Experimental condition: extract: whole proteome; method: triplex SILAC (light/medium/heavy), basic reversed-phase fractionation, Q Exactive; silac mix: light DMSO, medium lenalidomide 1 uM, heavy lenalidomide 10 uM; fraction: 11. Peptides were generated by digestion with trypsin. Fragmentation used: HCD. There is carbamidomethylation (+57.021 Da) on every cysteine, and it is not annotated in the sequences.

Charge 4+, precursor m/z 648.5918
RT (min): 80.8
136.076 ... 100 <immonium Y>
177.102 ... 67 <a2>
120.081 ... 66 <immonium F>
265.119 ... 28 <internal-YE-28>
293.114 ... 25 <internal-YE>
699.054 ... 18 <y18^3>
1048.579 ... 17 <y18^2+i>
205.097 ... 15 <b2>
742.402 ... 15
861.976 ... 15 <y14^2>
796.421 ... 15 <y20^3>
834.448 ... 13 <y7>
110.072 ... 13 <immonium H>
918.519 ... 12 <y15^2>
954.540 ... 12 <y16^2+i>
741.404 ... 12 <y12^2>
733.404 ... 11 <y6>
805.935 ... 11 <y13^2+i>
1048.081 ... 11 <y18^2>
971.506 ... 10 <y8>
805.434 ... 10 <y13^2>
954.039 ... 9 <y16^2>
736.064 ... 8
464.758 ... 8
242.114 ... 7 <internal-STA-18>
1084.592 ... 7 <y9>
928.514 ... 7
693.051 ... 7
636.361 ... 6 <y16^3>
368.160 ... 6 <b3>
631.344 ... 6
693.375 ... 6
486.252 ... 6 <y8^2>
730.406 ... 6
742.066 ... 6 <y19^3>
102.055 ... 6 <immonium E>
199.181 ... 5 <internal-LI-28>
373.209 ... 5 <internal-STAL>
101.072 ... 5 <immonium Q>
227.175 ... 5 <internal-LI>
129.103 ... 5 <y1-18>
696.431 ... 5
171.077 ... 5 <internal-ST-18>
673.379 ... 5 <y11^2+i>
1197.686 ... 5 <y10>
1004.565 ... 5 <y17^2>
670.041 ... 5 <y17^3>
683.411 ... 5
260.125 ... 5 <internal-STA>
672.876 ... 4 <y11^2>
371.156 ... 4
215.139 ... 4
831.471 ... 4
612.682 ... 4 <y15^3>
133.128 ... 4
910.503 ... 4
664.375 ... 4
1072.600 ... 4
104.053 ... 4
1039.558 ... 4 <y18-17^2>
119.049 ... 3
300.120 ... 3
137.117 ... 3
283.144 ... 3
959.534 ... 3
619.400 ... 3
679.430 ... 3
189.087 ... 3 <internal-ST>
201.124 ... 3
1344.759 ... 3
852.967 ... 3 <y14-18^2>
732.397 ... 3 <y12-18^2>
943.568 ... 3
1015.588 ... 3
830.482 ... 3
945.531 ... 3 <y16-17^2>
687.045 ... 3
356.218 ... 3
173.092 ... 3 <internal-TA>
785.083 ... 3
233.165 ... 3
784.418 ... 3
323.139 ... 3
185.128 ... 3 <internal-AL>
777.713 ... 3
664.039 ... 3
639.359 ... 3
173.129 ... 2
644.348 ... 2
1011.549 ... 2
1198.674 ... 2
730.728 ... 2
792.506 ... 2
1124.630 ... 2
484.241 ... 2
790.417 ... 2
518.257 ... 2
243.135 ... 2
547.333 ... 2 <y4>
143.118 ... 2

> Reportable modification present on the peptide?
No, there is none to report.

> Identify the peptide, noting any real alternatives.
{"GFYESTALIQHFIIHTGERPFK": "99%"}